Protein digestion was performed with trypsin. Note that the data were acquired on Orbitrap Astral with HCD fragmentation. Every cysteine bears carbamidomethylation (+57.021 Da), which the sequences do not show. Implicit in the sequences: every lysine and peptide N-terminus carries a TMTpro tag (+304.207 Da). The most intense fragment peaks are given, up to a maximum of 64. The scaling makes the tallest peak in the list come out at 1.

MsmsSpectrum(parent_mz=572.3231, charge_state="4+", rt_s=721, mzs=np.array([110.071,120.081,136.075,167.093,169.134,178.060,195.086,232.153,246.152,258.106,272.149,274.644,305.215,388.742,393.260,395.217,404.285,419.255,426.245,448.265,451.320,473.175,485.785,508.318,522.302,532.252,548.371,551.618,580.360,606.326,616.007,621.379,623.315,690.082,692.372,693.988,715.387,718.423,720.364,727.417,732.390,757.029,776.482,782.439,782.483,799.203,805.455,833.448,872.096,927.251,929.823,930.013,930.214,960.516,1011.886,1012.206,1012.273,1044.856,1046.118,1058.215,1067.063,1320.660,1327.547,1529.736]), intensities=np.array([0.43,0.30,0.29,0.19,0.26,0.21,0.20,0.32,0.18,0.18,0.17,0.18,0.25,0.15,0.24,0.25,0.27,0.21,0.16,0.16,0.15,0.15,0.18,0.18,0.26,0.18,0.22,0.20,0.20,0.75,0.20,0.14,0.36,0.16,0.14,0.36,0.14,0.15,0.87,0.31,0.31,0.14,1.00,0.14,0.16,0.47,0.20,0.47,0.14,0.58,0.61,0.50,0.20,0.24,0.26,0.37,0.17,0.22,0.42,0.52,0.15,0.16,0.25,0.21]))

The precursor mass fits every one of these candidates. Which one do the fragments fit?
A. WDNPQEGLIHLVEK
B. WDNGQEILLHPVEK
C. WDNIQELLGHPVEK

C, i.e. WDNIQELLGHPVEK.

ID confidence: very strong
Ion assignments: 776.482 -> y4, 720.364 -> b3, 606.326 -> b2, 833.448 -> b4, 110.071 -> immonium H, 727.417 -> y10++, 305.215 -> cleaved tag, 580.360 -> y2, 805.455 -> a4, 485.785 -> y6++, 448.265 -> y5-H2O++, 388.742 -> y4++, 451.320 -> y1, 718.423 -> y10-H2O++, 692.372 -> a3